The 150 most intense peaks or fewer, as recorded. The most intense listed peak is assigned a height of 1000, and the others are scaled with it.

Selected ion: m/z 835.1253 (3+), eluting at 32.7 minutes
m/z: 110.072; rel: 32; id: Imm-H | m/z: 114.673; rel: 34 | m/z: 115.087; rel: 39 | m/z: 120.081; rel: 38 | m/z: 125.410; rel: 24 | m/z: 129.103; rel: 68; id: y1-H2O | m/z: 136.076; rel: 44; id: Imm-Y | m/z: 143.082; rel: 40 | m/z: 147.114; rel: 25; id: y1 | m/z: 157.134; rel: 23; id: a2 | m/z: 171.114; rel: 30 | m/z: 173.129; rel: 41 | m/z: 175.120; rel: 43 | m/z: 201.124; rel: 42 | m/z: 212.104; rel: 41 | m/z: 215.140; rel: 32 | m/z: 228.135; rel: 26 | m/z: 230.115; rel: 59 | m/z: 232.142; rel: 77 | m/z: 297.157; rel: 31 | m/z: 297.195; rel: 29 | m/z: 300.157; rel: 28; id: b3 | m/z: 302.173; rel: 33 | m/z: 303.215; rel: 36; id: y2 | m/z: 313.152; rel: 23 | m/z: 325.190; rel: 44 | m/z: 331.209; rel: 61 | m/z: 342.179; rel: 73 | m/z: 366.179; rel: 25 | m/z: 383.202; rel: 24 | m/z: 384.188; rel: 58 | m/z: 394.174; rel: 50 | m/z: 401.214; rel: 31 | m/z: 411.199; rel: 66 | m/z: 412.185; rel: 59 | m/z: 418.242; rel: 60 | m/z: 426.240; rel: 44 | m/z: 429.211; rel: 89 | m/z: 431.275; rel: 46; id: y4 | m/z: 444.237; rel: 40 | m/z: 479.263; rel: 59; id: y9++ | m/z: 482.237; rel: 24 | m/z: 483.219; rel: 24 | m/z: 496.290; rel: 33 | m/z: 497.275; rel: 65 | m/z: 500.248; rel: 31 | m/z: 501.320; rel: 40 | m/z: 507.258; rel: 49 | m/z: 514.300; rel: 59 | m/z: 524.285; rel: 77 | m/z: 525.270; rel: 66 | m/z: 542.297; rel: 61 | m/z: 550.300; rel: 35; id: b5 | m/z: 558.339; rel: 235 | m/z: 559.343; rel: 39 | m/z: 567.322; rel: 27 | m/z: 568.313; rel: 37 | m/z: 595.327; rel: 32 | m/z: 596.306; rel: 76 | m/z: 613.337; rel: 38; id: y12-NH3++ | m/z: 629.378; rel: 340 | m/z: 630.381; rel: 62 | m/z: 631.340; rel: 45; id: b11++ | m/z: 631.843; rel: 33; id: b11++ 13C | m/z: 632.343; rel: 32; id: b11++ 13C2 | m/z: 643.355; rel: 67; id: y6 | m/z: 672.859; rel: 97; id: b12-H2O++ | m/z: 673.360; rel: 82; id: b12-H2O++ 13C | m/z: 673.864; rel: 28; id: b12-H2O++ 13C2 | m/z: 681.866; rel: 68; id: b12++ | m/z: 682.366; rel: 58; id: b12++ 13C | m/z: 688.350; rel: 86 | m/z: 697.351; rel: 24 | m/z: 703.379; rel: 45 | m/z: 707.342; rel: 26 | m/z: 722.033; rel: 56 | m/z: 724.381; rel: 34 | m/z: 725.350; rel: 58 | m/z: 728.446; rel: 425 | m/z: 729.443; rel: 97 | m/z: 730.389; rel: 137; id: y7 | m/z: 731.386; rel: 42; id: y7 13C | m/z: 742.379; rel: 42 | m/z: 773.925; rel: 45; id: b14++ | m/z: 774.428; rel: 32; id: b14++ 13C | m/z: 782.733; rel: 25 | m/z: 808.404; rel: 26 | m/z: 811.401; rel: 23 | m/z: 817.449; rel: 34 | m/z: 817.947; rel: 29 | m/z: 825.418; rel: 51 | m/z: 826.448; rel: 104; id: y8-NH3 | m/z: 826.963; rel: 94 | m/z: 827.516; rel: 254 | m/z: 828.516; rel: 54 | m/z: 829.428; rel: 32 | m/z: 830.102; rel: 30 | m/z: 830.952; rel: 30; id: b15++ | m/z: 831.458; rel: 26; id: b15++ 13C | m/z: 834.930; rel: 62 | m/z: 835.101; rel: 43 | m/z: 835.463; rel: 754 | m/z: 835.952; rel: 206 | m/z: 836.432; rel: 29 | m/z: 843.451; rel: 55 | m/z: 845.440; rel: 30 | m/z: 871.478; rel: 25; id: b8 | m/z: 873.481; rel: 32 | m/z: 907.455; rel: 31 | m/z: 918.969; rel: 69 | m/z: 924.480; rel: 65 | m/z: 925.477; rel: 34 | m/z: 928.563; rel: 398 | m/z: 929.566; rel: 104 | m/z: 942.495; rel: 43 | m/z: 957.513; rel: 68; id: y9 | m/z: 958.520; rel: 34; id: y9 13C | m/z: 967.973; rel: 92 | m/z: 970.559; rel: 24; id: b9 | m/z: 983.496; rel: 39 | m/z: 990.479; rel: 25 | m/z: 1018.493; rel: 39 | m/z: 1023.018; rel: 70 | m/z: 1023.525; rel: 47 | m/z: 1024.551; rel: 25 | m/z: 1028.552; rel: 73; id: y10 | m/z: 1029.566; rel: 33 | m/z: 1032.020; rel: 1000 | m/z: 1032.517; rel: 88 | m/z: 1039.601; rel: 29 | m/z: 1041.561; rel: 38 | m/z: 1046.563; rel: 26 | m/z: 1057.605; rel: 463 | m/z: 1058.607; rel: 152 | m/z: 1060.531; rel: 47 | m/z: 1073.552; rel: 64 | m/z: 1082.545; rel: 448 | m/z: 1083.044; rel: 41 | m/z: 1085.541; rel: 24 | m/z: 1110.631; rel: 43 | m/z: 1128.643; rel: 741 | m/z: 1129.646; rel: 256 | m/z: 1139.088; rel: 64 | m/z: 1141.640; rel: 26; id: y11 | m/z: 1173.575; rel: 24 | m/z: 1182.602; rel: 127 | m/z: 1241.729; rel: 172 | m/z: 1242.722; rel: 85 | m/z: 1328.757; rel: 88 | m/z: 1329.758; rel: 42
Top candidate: ALDIHLAHVYQTLANISPDGARK (0.90)
Modifications: none
Error: +7.9 ppm
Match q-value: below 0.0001
Source protein: A-type ATP synthase subunit C (atpC, Q6LYE9)
Residues: 109-131
Organism: Methanococcus maripaludis
Observed mass: 2502.354 Da
Stretches of unproven order: A1-D3, I4-H5, L6-H8, Y10-Q11, P18-D19, G20-A21
Probably co-isolated: LGGNSLAETVVAGGIVGR, 2+, precursor 835.47. Ions: b2 171.114, y1 175.120, b3 228.135, y2 232.142, y3 331.209, b4 342.179, b5 429.211, y5 501.320, b6 542.297, y6 558.339, y7 629.378, y8 728.446, b8 742.379, y9 827.516, y10 928.563, b10 942.495, b11 1041.561, y11 1057.605, y12 1128.643, y13 1241.729, y14 1328.757

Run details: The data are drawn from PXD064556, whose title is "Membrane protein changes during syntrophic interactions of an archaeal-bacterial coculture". The study's record names Nitratidesulfovibrio vulgaris str. Hildenborough and Methanococcus maripaludis S2. The sample: material: whole cells; medium: CCMA medium, anaerobic, 37 °C; time: stationary phase. Protein cleavage by trypsin. Instrument: Orbitrap Exploris 480, HCD.